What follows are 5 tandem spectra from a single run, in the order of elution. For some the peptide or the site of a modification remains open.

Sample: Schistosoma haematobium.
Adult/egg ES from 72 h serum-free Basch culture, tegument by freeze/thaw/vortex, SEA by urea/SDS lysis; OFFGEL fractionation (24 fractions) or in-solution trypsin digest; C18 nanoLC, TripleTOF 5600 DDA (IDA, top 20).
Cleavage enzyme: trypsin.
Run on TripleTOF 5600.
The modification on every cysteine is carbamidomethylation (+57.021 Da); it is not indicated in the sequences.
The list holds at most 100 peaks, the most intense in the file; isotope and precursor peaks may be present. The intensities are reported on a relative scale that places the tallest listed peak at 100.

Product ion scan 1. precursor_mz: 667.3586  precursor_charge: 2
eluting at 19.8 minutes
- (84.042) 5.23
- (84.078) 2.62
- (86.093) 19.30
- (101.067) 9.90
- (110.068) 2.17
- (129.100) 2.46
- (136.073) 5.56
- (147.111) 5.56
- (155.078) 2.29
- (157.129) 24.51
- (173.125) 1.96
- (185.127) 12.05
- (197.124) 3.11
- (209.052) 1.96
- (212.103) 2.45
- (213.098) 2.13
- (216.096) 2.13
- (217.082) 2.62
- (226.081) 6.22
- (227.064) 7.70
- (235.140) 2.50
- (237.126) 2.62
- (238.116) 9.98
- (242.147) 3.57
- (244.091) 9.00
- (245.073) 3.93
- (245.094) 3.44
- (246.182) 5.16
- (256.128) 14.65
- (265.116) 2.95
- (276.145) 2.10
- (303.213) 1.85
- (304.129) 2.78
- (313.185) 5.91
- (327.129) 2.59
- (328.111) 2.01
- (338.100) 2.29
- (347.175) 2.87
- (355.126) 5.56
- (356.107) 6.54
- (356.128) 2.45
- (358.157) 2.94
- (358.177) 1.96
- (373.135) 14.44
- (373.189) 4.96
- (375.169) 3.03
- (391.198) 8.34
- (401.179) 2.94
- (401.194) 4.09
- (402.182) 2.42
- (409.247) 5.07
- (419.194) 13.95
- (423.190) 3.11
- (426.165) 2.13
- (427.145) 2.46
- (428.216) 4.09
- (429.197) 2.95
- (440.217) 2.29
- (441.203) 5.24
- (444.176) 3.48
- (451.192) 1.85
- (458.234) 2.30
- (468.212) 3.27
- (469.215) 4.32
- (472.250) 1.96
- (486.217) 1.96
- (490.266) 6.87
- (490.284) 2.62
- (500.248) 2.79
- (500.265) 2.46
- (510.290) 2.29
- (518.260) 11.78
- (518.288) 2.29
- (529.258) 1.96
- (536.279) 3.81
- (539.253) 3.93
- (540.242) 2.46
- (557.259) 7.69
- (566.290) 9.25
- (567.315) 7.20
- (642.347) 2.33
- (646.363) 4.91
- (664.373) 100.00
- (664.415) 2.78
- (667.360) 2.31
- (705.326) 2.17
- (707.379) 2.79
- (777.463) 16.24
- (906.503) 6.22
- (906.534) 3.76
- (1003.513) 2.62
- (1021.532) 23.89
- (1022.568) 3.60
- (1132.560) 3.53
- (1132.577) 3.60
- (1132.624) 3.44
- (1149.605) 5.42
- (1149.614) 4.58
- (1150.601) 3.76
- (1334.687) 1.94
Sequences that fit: {"AIQDEIPGTYVK": 0.99}
Chemical formula: C60H96N14O20
Peaks accounted for: 147.111: y1 | 185.127: b2 | 246.182: y2 | 313.185: b3 | 355.126: QDE-H2O internal | 356.128: QDE-H2O internal+i | 373.135: QDE internal | 409.247: y3 | 419.194: PGTY internal | 428.216: b4 | 510.290: y4 | 518.260: PGTYV internal | 539.253: b5-H2O | 540.242: b5-NH3 | 557.259: b5 | 566.290: y10-H2O²⁺ | 567.315: y5 | 646.363: y6-H2O | 664.373: y6 | 667.360: p²⁺ | 777.463: y7 | 906.503: y8 | 1003.513: y9-H2O | 1021.532: y9 | 1132.560: y10-NH3 | 1149.605: y10 | 1150.601: y10+i

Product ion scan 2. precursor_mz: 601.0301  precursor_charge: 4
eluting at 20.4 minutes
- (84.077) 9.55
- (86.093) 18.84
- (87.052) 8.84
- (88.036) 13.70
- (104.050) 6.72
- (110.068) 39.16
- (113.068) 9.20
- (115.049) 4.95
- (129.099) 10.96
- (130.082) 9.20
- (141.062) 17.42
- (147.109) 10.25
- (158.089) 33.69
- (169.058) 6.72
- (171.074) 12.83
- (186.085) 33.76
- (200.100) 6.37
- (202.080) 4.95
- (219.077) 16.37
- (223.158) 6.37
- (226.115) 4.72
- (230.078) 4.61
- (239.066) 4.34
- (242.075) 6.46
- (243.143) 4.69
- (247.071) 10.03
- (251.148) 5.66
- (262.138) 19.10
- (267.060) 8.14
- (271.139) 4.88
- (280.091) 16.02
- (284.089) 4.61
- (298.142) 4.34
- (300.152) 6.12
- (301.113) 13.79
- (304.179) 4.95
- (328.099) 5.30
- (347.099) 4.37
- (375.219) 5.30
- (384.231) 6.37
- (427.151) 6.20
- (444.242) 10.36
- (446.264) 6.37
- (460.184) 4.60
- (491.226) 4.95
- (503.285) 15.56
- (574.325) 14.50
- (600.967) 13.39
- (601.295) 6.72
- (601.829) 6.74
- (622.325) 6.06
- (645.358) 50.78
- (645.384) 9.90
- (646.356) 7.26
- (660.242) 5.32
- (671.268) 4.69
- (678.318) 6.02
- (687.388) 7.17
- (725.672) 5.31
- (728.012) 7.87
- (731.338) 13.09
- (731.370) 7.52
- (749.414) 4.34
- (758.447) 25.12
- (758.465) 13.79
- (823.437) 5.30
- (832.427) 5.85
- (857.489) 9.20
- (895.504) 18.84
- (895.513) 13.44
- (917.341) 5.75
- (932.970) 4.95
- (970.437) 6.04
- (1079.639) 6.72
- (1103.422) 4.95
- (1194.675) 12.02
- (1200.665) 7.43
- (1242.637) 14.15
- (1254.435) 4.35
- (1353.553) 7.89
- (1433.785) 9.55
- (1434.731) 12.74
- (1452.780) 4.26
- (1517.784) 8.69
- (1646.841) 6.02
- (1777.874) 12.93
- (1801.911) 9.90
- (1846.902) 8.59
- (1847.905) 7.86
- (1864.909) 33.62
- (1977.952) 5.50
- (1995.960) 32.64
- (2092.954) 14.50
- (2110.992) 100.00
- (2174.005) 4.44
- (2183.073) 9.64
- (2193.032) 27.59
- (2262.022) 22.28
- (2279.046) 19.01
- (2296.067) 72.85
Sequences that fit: {"NADM[+15.9949]HEDM[+15.9949]QETAVHTAAAALDK": 0.60, "NADMHEDM[+15.9949]QETAVH[+15.9949]TAAAALDK": 0.10, "NADMH[+15.9949]EDM[+15.9949]QETAVHTAAAALDK": 0.10, "something unlisted": 0.20}
Peaks accounted for under the best match: 86.093: imm(L/I) | 104.050: imm(M) | 110.068: imm(H) | 147.109: y1 | 158.089: a2 | 169.058: b2-NH3 | 186.085: b2 | 262.138: y2 | 284.089: b3-NH3 | 301.113: b3 | 375.219: y3 | 446.264: y4

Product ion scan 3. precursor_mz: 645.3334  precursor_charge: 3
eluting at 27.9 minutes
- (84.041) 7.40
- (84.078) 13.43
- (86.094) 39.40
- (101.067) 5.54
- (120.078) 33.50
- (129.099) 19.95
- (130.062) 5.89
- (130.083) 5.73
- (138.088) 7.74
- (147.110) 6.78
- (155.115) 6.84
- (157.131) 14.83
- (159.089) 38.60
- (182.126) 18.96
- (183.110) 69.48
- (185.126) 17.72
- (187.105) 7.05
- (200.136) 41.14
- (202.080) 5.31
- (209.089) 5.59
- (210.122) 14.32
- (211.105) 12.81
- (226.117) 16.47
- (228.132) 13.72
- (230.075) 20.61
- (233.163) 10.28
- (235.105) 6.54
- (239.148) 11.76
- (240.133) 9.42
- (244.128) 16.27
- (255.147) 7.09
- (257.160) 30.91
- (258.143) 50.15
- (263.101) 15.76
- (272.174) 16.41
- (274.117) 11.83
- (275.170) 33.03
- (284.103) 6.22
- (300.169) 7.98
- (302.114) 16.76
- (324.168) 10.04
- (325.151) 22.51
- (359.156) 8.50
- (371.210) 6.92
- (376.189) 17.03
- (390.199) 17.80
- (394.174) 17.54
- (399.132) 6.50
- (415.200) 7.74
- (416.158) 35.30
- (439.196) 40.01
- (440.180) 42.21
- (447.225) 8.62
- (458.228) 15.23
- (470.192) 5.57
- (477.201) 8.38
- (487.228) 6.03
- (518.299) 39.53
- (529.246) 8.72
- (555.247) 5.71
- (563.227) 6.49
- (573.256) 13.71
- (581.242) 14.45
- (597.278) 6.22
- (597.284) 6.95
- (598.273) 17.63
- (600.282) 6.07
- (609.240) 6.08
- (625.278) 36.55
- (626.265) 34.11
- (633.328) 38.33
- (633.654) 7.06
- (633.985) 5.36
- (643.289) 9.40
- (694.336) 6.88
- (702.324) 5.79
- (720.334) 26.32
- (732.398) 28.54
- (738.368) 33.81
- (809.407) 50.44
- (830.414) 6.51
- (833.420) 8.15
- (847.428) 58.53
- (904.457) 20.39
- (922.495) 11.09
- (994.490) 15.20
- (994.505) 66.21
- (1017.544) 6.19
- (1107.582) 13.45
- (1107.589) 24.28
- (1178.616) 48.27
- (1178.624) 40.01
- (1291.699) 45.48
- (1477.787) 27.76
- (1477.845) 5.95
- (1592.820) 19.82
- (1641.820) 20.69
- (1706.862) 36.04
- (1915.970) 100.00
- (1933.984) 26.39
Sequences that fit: {"QVNDWIALFDVDKDQK": 0.99}
Chemical formula: C87H132N22O28
Taxon: Schistosoma haematobium
Peaks accounted for: 138.088: y2²⁺ | 147.110: y1 | 159.089: imm(W) | 200.136: a2 | 210.122: b2-H2O | 211.105: b2-NH3 | 228.132: b2 | 258.143: y2-NH3 | 275.170: y2 | 324.168: b3-H2O | 325.151: b3-NH3 | 371.210: WIA internal | 376.189: LFD internal | 390.199: y3 | 415.200: DWI internal | 416.158: NDW internal | 439.196: b4-H2O | 440.180: b4-NH3 | 447.225: ALFD internal | 458.228: DVDK internal | 477.201: FDVD internal | 518.299: y4 | 529.246: NDWI internal | 625.278: b5-H2O | 626.265: b5-NH3 | 633.328: y5 | 643.289: b5 | 732.398: y6 | 738.368: b6-H2O | 809.407: b7-H2O | 830.414: b14²⁺ | 847.428: y7 | 922.495: b8-H2O | 994.490: y8 | 1107.582: y9 | 1178.616: y10 | 1291.699: y11 | 1477.787: y12 | 1592.820: y13 | 1641.820: b14-H2O | 1706.862: y14 | 1933.984: p

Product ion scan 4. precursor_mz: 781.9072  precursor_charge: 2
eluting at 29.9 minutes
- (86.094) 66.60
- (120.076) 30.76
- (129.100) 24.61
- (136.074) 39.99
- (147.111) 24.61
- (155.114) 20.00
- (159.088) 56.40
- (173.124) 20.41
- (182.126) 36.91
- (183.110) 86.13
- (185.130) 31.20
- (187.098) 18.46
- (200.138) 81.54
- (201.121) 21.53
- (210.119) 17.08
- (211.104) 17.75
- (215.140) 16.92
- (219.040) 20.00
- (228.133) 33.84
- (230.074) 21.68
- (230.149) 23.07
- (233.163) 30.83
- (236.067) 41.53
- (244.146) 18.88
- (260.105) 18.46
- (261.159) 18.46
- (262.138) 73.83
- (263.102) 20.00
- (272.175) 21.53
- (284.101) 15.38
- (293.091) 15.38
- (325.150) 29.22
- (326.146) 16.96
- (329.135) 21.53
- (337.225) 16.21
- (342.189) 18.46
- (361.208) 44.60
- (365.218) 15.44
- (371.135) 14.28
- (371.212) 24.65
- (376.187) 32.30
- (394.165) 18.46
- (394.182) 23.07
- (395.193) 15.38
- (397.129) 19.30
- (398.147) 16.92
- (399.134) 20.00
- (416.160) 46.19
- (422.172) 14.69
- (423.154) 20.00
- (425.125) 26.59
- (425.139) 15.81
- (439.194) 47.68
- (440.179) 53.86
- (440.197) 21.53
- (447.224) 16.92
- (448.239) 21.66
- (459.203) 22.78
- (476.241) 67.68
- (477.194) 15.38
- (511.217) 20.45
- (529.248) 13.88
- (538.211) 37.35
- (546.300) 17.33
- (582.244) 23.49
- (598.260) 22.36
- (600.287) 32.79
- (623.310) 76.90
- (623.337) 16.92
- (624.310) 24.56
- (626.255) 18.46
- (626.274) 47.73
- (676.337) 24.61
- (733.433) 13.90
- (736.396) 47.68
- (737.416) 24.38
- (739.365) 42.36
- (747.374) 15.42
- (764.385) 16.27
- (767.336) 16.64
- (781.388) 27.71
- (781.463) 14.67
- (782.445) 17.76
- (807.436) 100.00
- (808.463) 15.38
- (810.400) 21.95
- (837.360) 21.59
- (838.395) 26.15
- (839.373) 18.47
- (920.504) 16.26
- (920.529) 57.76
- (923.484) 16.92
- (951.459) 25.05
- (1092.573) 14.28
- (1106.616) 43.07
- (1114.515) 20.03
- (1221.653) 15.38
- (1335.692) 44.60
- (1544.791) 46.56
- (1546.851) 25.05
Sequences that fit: {"QVNDWIALFDVDK": 0.99}
Chemical formula: C72H107N17O22
Taxon: Schistosoma haematobium
Peaks accounted for: 86.094: imm(L/I) | 147.111: y1 | 200.138: a2 | 211.104: b2-NH3 | 228.133: b2 | 262.138: y2 | 325.150: b3-NH3 | 361.208: y3 | 376.187: LFD internal | 416.160: NDW internal | 439.194: b4-H2O | 440.179: b4-NH3 | 440.197: b4-H2O+i | 447.224: ALFD internal | 459.203: y4-NH3 | 476.241: y4 | 623.310: y5 | 624.310: y5+i | 626.255: b5-NH3 | 736.396: y6 | 807.436: y7 | 920.504: y8

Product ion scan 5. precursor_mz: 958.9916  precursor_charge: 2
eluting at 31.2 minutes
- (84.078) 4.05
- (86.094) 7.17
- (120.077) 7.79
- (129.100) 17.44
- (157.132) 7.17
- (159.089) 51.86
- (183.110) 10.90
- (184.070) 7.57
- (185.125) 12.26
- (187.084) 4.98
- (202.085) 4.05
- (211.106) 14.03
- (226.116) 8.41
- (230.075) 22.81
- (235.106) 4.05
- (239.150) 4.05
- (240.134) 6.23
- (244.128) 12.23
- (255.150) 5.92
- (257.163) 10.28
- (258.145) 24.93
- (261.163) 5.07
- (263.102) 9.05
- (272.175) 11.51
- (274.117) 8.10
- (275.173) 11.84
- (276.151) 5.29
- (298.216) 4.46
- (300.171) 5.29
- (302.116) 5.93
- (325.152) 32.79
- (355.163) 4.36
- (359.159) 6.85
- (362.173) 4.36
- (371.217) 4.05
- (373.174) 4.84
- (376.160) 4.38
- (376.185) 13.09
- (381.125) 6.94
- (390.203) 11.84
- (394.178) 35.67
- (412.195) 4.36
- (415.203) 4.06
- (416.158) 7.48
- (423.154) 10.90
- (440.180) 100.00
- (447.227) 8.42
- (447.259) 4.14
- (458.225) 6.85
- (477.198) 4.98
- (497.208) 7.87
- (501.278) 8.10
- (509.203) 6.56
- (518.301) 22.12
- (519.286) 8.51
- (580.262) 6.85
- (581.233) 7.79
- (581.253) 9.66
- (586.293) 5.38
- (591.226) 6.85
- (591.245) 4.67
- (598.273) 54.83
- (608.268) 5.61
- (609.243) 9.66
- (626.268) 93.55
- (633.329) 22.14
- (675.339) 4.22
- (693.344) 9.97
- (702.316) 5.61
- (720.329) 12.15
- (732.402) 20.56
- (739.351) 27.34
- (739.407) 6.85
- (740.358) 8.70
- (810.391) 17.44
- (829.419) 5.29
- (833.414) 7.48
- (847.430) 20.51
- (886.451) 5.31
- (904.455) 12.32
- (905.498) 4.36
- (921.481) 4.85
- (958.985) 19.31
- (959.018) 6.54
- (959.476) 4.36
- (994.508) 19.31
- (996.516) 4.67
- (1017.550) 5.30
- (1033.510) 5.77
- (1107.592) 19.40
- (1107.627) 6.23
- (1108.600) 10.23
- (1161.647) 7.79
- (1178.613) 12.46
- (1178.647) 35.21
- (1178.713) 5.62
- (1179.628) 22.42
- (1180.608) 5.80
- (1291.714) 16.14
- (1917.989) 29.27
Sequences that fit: {"[-17.0265]-QVNDWIALFDVDKDQK": 0.99}
Chemical formula: C87H129N21O28
Taxon: Schistosoma haematobium
Peaks accounted for: 86.094: imm(L/I) | 159.089: imm(W) | 183.110: a2 | 211.106: b2 | 257.163: y2-H2O | 258.145: y2-NH3 | 261.163: LF internal | 275.173: y2 | 298.216: IAL internal | 302.116: DW internal | 325.152: b3 | 359.159: DKD internal | 362.173: FDV internal | 373.174: y3-NH3 | 390.203: y3 | 415.203: DWI internal | 423.154: b4-NH3 | 440.180: b4 | 447.227: ALFD internal | 501.278: y4-NH3 | 518.301: y4 | 598.273: a5 | 609.243: b5-NH3 | 626.268: b5 | 633.329: y5 | 732.402: y6 | 739.351: b6 | 739.407: y12²⁺ | 740.358: b6+i | 810.391: b7 | 829.419: y7-H2O | 847.430: y7 | 958.985: p²⁺ | 994.508: y8 | 1107.592: y9 | 1108.600: y9+i | 1178.613: y10 | 1291.714: y11